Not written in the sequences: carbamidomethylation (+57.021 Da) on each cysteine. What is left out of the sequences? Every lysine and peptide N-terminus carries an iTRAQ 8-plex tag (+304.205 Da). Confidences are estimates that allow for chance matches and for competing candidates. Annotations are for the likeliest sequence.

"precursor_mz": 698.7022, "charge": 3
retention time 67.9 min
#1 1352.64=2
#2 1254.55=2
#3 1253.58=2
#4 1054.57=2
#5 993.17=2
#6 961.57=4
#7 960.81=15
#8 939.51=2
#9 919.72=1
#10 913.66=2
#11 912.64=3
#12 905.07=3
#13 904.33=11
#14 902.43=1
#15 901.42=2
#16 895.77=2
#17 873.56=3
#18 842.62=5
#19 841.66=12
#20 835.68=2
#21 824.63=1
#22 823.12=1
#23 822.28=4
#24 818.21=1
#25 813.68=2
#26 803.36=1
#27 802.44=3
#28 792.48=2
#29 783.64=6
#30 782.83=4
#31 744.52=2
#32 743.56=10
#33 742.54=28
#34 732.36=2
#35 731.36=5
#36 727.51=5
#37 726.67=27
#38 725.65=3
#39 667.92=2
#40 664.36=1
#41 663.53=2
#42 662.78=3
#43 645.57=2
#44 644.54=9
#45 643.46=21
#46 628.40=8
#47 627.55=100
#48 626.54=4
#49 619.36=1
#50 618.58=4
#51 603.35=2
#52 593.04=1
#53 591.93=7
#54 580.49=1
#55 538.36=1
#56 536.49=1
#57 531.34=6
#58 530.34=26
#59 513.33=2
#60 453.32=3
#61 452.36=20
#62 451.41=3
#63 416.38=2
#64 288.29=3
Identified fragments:
288.29 y_2 +LR
416.38 y_3 +Q
530.34 y_4 +N
643.46 y_5 +L
742.54 y_6 +V
841.66 y_7 +V
912.64 y_8 +A
822.28 y_14++
452.36 b_1 +M[+15.9949]
792.48 b_4 +PDQ
939.51 b_5 +F
1054.57 b_6 +D
591.93 b_7++ +Q
1253.58 b_8 +A
627.55 b_8++
726.67 b_10++ +VV
904.33 b_13++ +LNQ
960.81 b_14++ +L
453.32 b_1 isotope
644.54 y_5 isotope
743.56 y_6 isotope
842.62 y_7 isotope
913.66 y_8 isotope
1254.55 b_8 isotope
Best hit: M[+15.9949]PDQFDQAVVLNQLR
Confidence in the match: 0.99
PTMs: oxidation on M1; Elemental formula: C84[13C]7H148N25[15N]O28S; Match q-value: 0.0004; Measured neutral mass: 2093.085 Da; Residues the ladder does not order: P2-Q4

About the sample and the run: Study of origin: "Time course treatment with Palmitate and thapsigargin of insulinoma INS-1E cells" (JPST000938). Sample: Rattus rattus. Proteolytic enzyme: trypsin. Setup: LTQ Orbitrap Velos, CID. Fragment masses are of low resolution, good to about 0.5 m/z.